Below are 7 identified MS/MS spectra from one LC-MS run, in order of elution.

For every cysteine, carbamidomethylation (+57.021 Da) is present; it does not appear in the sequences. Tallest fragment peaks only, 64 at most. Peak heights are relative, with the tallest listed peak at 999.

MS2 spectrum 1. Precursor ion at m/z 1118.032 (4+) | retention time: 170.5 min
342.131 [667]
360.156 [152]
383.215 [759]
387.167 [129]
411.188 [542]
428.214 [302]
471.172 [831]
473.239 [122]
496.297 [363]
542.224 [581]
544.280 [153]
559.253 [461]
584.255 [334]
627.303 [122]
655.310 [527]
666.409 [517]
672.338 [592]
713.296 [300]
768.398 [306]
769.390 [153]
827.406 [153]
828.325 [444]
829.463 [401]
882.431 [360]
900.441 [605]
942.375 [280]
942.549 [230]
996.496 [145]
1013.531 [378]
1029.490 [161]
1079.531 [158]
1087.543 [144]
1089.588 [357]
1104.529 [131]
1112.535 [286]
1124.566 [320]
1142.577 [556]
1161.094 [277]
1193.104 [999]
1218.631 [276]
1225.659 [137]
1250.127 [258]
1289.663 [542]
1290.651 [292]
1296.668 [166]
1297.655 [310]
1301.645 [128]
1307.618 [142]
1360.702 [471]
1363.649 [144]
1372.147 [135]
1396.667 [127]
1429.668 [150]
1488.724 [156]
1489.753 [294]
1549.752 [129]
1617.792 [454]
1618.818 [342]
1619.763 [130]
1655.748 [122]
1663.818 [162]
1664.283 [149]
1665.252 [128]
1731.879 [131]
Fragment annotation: [(1193.104, "y21++"), (471.172, "int EPDE"), (383.215, "y3+"), (342.131, "int EPD"), (900.441, "b8+"), (672.338, "b6+"), (542.224, "b5-NH3+"), (1142.577, "b10+"), (1289.663, "y11+"), (411.188, "b4-NH3+"), (655.310, "b6-NH3+"), (666.409, "y6+"), (1360.702, "y12+"), (559.253, "b5+"), (1617.792, "y14+"), (829.463, "y7+"), (1013.531, "b9+"), (496.297, "y4+"), (882.431, "b8-H2O+"), (1089.588, "y9+"), (584.255, "int PDEEL"), (1124.566, "b10-H2O+"), (768.398, "b7-NH3+"), (428.214, "b4+"), (713.296, "int PDEELE"), (1161.094, "y21-CH4SO++"), (1218.631, "y10+"), (1250.127, "y22++"), (942.549, "y8+"), (360.156, "int LDM"), (996.496, "b9-NH3+"), (1087.543, "y19++"), (1363.649, "y24-NH3++"), (1307.618, "y23++"), (1225.659, "y11-CH4SO+"), (1372.147, "y24++"), (473.239, "int LDMI")]
Best hit: QALDMILDLEPDEELEDNPNQSDLIEQAAEM(+15.99)LYGLIHAR isolated at M+1 (highly likely); alternatively QALDMILDLEPDEELEDN(+0.98)PNQSDLIEQAAEM(+15.99)LYGLIHAR (less likely)
The 1 Da shift has two readings: isotope or deamidation.
Modifications: oxidation on M31
Theoretical neutral mass: 4467.1098 Da
Order taken from the database: Q1-D4, L7-D8, P11-L15, P19-N20, Q21-I25, E26-Q27, G34-L35, H37-R39

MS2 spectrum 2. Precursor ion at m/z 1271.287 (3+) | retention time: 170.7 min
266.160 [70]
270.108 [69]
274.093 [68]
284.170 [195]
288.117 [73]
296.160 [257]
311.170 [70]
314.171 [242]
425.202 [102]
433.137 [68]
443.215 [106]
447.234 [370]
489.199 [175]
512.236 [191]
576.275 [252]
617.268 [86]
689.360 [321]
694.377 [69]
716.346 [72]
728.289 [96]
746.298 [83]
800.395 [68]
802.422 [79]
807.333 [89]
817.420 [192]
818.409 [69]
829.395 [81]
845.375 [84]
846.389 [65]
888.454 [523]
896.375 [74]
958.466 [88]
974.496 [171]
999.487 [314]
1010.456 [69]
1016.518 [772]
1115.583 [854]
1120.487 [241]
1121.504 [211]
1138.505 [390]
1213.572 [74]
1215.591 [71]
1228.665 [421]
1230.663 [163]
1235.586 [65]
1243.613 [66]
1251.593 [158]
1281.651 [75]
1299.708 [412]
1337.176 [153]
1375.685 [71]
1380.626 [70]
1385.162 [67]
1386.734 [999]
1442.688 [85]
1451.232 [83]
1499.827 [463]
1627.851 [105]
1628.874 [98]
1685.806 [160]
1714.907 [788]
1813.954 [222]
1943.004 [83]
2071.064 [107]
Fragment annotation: [(1386.734, "y12+"), (1115.583, "y9+"), (1714.907, "y15+"), (1016.518, "y8+"), (888.454, "y7+"), (1499.827, "y13+"), (1228.665, "y10+"), (1299.708, "y11+"), (1138.505, "b10+"), (447.234, "y3+"), (689.360, "y5+"), (999.487, "y8-NH3+"), (296.160, "b3-H2O+"), (576.275, "y4+"), (314.171, "b3+"), (1120.487, "b10-H2O+"), (1813.954, "y16+"), (284.170, "y2+"), (817.420, "y6+"), (512.236, "b5-H2O+"), (489.199, "int LEMD"), (1251.593, "b11+"), (1337.176, "y23++"), (443.215, "b4+"), (1627.851, "y14+"), (425.202, "b4-H2O+"), (617.268, "b6+"), (746.298, "b7-H2O+"), (1943.004, "y17+"), (288.117, "int AES"), (266.160, "y2-H2O+"), (1380.626, "b12+"), (270.108, "int AES-H2O"), (800.395, "y6-NH3+")]
Best hit: EIAESSM(+15.99)FNLLEMDIEQ(+0.98)VSQLSALVQAQLEYHK isolated at M+1 (highly likely)
Modifications: oxidation on M7 and deamidation on Q17
Theoretical neutral mass: 3809.8380 Da
Protein match: Endophilin-A1 (Sh3gl2, Q62420)
Order taken from the database: E1-A3, M7-L10, M13-E16, H32-K33

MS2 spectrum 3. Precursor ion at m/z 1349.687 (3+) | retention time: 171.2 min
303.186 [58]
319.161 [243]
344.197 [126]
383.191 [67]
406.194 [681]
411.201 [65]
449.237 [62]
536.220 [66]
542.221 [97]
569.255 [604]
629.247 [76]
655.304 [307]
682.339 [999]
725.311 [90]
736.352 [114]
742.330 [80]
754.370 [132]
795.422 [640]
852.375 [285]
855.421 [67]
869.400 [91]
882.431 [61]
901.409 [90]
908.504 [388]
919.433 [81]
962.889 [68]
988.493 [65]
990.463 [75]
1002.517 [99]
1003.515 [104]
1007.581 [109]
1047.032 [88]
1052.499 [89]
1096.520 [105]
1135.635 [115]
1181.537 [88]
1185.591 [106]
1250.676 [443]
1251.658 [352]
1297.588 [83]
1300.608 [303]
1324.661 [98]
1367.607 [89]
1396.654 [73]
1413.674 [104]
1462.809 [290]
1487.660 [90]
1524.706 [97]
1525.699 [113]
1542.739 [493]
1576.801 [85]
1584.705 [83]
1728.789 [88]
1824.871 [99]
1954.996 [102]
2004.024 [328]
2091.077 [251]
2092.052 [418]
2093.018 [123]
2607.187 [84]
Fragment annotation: [(682.339, "y6+"), (406.194, "y4+"), (795.422, "y7+"), (569.255, "y5+"), (1542.739, "b14+"), (1250.676, "y11+"), (908.504, "y8+"), (2004.024, "y18+"), (655.304, "int PSDNQI"), (1300.608, "b12+"), (1462.809, "y13+"), (2091.077, "y19+"), (319.161, "y3+"), (344.197, "b3-H2O+"), (1135.635, "y10+"), (1525.699, "b14-NH3+"), (1007.581, "y9+"), (1185.591, "b11+"), (1413.674, "b13+"), (1954.996, "b17+"), (1824.871, "b16-NH3+"), (1002.517, "y18++"), (542.221, "int PSDNQ"), (1524.706, "b14-H2O+"), (901.409, "b8-NH3+"), (1728.789, "b15+"), (1396.654, "b13-NH3+"), (383.191, "int GPLD"), (449.237, "b4+")]
Best hit: FTLSPEDQGPLDIEWLISPSDNQIVDQVIILYSGDK isolated at M+2 (almost certain)
Modifications: none
Theoretical neutral mass: 4044.0256 Da
Protein match: Coxsackievirus and adenovirus receptor homolog (Cxadr, P97792)
Order taken from the database: F1-S4, P5-L11, P19-Q23, I24-V25, G34-K36

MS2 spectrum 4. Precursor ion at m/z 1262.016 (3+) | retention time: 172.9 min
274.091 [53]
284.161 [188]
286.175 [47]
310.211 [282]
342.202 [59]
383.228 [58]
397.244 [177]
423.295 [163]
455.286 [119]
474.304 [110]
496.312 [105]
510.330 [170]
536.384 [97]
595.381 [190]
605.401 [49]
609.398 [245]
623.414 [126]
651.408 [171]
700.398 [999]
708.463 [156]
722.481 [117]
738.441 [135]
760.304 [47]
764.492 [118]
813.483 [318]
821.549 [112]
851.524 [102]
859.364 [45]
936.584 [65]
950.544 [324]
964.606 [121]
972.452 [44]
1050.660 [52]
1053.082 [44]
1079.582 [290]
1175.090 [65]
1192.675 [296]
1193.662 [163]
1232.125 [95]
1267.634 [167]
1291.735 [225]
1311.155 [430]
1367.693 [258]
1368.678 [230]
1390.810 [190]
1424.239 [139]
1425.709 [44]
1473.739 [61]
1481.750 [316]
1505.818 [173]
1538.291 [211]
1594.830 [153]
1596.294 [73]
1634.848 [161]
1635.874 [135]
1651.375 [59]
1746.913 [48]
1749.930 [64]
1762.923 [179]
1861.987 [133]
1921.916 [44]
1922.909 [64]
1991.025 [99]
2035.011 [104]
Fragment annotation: [(700.398, "y6+"), (1311.155, "y23++"), (950.544, "y8+"), (813.483, "y7+"), (1481.750, "y26++"), (1192.675, "y10+"), (1079.582, "y9+"), (310.211, "int PVL"), (1367.693, "y24++"), (1291.735, "y11+"), (1538.291, "y27++"), (595.381, "b6+"), (1390.810, "y12+"), (284.161, "int VSP"), (1762.923, "y15+"), (397.244, "int SPVL"), (1505.818, "y13+"), (651.408, "int PVLLLD"), (1267.634, "y22++"), (423.295, "int PVLL"), (708.463, "b7+"), (1594.830, "y28++"), (1424.239, "y25++"), (1861.987, "y16+"), (455.286, "int LLLD"), (821.549, "b8+"), (474.304, "y4+"), (1991.025, "y17+"), (536.384, "int PVLLL"), (1232.125, "y21++"), (936.584, "b9+"), (1651.375, "y29++"), (342.202, "int LLD"), (383.228, "b4+"), (286.175, "b3+")]
Best hit: VVSPVLLLDLISADDELEVQEDVVLEHLPESVLR isolated at M+1 (almost certain)
Modifications: none
Theoretical neutral mass: 3782.0241 Da
Order taken from the database: V1-S3, D14-L17, Q20-E21, P29-E30, S31-R34

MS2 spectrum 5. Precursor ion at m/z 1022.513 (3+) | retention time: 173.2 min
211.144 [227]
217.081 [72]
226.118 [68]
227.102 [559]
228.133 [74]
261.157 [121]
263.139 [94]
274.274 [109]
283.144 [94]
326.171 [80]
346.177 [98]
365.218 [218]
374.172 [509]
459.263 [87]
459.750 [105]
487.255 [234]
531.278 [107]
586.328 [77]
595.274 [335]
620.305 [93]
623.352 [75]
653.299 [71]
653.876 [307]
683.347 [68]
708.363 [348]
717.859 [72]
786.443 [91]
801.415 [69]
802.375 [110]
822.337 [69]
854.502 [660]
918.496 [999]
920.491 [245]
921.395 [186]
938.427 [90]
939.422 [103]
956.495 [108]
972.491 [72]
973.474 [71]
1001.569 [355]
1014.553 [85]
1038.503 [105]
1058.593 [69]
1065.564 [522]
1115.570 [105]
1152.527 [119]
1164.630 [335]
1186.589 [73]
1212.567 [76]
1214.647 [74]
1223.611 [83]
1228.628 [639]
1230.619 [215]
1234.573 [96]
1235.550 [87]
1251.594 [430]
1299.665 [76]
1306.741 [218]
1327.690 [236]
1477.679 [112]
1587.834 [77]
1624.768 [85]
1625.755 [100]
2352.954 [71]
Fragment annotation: [(918.496, "y8+"), (854.502, "y8-CH4SO+"), (1228.628, "y10+"), (1065.564, "y9+"), (374.172, "int PEF"), (1251.594, "b11+"), (1001.569, "y9-CH4SO+"), (708.363, "y6+"), (595.274, "y5+"), (1164.630, "y10-CH4SO+"), (1327.690, "y11+"), (487.255, "int PEFL"), (921.395, "b8-NH3+"), (1152.527, "b10+"), (1477.679, "b13+"), (531.278, "y5-CH4SO+"), (459.750, "y8++"), (939.422, "b8+ M+1"), (346.177, "y6-NH3++"), (1234.573, "b11-NH3+"), (938.427, "b8+"), (1624.768, "b14+"), (326.171, "int VPE"), (1587.834, "y13+"), (653.299, "b5+"), (822.337, "b7-NH3+")]
Best hit: YDFNLEGVVDVPEFLVYFPLLTEM(+15.99)AK isolated at M+1 (highly likely)
Modifications: oxidation on M24
Theoretical neutral mass: 3063.5191 Da
Protein match: mRNA cap guanine-N(7) methyltransferase (Rnmt, Q9D0L8)
Order taken from the database: Y1-L5, E6-V8, V9-D10, P12-E13, P19-L20, T22-K26

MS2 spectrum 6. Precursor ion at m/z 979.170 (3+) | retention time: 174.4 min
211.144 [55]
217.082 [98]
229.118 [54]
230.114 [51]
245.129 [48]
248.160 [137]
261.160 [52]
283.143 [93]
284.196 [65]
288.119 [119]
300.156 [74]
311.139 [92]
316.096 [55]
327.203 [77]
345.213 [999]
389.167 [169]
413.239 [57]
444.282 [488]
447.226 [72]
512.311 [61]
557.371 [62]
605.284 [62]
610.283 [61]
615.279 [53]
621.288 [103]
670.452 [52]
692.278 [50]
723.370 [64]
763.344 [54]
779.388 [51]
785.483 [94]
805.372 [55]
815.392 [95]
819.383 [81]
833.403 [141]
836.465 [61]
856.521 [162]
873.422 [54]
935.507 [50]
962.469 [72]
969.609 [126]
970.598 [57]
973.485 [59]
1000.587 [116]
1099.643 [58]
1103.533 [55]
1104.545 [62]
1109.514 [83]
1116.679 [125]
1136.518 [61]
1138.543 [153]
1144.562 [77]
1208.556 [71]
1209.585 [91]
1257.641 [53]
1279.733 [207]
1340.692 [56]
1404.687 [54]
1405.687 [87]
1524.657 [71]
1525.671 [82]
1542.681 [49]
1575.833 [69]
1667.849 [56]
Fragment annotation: [(345.213, "y3+"), (444.282, "y4+"), (1279.733, "y11+"), (389.167, "b4+"), (856.521, "y8+"), (833.403, "b8+"), (248.160, "y2+"), (969.609, "y9+"), (1116.679, "y10+"), (288.119, "b3+"), (217.082, "int DT"), (815.392, "b8-H2O+"), (785.483, "y7+"), (283.143, "int YF-CO"), (311.139, "int YF"), (1109.514, "b10+"), (1525.671, "b15-H2O+ M+1"), (327.203, "y3-H2O+"), (300.156, "int LAD"), (962.469, "b9-H2O+"), (447.226, "int LFEG"), (1524.657, "b15-H2O+"), (557.371, "y5+"), (1099.643, "y10-NH3+"), (413.239, "int LADL"), (229.118, "int DL"), (615.279, "b6-H2O+"), (670.452, "y6+"), (261.160, "int LF"), (230.114, "int AGT"), (1542.681, "b15+"), (245.129, "int PF")]
Best hit: TADTPFSLFEGM(+15.99)AGTIYFLADLLVPTK isolated at M+1 (almost certain)
Modifications: oxidation on M12
Theoretical neutral mass: 2933.4772 Da
Protein match: Glutathione S-transferase LANCL1 (Lancl1, O89112)
Order taken from the database: T1-D3, P5-L8, F9-E10, G11-T15, T26-K27

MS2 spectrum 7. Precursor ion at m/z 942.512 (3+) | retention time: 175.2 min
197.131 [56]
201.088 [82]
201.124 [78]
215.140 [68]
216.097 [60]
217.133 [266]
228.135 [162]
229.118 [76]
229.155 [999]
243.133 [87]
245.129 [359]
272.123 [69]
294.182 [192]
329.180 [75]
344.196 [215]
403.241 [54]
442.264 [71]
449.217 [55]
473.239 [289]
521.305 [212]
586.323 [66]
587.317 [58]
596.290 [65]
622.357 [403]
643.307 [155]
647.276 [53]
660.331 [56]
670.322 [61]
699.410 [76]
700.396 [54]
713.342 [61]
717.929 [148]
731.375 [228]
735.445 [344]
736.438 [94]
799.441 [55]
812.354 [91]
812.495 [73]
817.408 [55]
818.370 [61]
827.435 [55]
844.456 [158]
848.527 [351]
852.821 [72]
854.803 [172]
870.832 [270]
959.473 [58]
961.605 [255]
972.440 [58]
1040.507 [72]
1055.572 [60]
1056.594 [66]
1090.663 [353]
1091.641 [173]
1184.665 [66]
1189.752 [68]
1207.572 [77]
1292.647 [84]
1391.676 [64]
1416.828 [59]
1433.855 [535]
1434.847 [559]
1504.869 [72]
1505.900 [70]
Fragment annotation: [(1434.847, "y12+ M+1"), (1433.855, "y12+"), (622.357, "y5+"), (1090.663, "y9+"), (848.527, "y7+"), (735.445, "y6+"), (473.239, "int PFVE"), (961.605, "y8+"), (344.196, "int PFV"), (521.305, "y4+"), (294.182, "y2+"), (1207.572, "b12+"), (699.410, "int PFVEIL"), (329.180, "int LTN"), (1504.869, "y13+"), (442.264, "int LLTN"), (272.123, "int AAE"), (586.323, "int PFVEI"), (1391.676, "b14+"), (670.322, "b7-H2O+"), (818.370, "b8-NH3+"), (1416.828, "y12-NH3+")]
Best hit: GSNNTTLFTAAEIAPFVEILLTNLFK isolated at M+1 (highly likely)
Modifications: none
Theoretical neutral mass: 2823.5058 Da
Protein match: Exportin-2 (Cse1l, Q9ERK4)
Order taken from the database: G1-E12, P15-V17, N23-L24, F25-K26

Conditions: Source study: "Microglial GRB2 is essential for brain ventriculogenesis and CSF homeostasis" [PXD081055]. Taxonomy: Mus musculus. Whole brain lysed in RIPA, reduced, alkylated, chloroform/methanol precipitated, LysC/trypsin digested, C18 desalted; nanoLC (nanoACQUITY C18, 180 min gradient) on Q Exactive Plus, data-dependent top-20 HCD, label-free quantification. Recorded for this sample: material: whole brain; genotype: wild type (Grb2 fl/fl control). Protein digestion was performed with trypsin. Setup: Q Exactive Plus, HCD.